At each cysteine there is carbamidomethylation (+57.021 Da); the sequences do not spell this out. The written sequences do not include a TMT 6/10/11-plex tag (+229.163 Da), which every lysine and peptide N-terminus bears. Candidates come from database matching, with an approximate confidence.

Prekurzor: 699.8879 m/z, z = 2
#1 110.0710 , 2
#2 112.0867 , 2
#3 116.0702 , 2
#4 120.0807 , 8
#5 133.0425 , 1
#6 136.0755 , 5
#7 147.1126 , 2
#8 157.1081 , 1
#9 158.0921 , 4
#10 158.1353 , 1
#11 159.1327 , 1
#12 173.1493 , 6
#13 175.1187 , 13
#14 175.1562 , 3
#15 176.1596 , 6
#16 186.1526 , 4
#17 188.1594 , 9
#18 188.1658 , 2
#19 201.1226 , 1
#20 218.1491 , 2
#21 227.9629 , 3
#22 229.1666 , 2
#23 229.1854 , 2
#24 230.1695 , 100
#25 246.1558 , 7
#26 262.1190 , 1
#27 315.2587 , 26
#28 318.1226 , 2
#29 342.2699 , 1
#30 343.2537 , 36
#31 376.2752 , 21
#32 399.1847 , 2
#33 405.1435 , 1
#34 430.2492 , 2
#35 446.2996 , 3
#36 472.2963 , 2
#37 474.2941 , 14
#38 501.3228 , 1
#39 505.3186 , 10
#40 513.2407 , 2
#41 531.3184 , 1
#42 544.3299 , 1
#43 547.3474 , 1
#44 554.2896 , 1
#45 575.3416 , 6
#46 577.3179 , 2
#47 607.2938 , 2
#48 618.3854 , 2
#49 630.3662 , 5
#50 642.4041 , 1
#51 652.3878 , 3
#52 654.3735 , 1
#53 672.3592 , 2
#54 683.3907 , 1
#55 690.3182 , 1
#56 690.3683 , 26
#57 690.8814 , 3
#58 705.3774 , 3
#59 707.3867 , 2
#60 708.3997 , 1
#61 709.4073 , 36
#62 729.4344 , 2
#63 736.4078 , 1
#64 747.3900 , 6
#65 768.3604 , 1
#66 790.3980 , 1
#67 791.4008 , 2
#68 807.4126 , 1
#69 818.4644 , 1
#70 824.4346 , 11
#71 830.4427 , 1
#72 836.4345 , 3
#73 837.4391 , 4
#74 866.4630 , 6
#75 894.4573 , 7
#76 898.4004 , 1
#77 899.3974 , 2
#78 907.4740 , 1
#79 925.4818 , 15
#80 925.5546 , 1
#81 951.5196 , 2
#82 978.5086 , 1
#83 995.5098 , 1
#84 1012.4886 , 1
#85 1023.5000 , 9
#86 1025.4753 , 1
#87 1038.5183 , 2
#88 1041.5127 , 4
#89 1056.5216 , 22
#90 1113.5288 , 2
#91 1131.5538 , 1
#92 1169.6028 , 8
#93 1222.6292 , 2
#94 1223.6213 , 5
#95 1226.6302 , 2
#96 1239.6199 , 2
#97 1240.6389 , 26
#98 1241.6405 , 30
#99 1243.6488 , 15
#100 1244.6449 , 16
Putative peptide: IMTDGFEK, secure
PTMs: only the fixed ones; Elemental formula: C57[13C]8H105N11[15N]2O18S; Monoisotopic mass: 1397.7630 Da; Precursor error: -1.3 ppm; Share of listed intensity explained: 59%; Protein: Chaperonin containing TCP1 subunit 6 (CCT6, Q9VXQ5); Location: 118-125; Species: Drosophila melanogaster
Annotation: [(230.1695, "intact tag"), (709.4073, "y4"), (343.2537, "b1"), (315.2587, "a1"), (690.3683, "b4"), (1056.5216, "y7"), (376.2752, "y1"), (925.4818, "y6"), (474.2941, "b2"), (824.4346, "y5"), (505.3186, "y2"), (1023.5000, "b7"), (120.0807, "Imm-F"), (894.4573, "b6"), (866.4630, "a6"), (747.3900, "b5"), (575.3416, "b3"), (690.8814, "precursor-H2O^2"), (652.3878, "y3"), (446.2996, "a2"), (672.3592, "b4-H2O"), (1038.5183, "y7-H2O"), (547.3474, "a3"), (405.1435, "int. MTDG"), (807.4126, "y5-NH3"), (995.5098, "a7"), (907.4740, "y6-H2O")]

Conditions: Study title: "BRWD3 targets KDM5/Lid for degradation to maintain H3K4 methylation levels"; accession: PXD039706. The sample was prepared from Drosophila melanogaster. Conditions of this sample: material: embryos; time: 18-24 h after egg laying; extract: anti-HA immunoprecipitation; mixed conditions: BRWD3-HA IP and Oregon-R control IP, 3 replicates each. The proteins were cleaved with trypsin. Acquisition: HCD on Orbitrap Fusion.